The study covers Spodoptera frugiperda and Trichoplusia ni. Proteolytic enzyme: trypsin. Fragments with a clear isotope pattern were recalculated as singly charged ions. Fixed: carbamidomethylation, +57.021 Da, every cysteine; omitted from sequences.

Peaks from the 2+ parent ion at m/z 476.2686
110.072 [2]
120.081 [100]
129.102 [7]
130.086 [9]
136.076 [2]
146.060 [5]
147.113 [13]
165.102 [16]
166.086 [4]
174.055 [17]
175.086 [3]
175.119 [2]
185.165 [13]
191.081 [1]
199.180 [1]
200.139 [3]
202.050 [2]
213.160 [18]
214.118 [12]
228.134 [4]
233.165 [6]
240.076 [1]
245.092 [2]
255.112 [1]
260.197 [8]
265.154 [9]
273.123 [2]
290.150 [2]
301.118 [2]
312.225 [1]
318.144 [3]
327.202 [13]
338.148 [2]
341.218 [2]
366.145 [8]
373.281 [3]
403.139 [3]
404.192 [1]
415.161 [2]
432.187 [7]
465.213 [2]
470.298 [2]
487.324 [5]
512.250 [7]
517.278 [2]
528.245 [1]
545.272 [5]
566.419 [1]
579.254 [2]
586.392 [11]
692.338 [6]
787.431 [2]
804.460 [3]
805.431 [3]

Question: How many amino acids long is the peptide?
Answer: A total of 7 residues.

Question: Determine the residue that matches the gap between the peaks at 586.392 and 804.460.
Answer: For a gap of 218.068, the match is tryptophan (W) with dioxidation, with residue mass 218.069.

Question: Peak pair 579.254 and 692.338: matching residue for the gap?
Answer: The difference is 113.084, which corresponds to leucine or isoleucine (L/I), residue mass 113.084.

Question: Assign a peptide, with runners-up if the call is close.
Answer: FW[+31.9898]VNLIK (very likely, 90%)

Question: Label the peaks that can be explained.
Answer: {"Imm-F": 120.081, "y1": 147.113, "VNL internal": 327.202, "VN internal": 214.118, "y5": 586.392, "y1-NH3": 130.086, "y2": 260.197, "b2": 366.145, "y1-H2O": 129.102, "W[+31.9898]VN internal": 432.187, "b5": 692.338, "y4": 487.324, "W[+31.9898]VNL internal": 545.272, "NL internal": 228.134, "y3": 373.281, "W[+31.9898]V internal": 318.144, "b6": 805.431, "y6": 804.460, "NL-CO internal": 200.139, "NLI internal": 341.218, "y6-NH3": 787.431, "W[+31.9898]V-CO internal": 290.150, "b4": 579.254, "b3": 465.213, "a2": 338.148, "y4-NH3": 470.298}

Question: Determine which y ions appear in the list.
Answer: y1, y2, y3, y4, y5 and y6.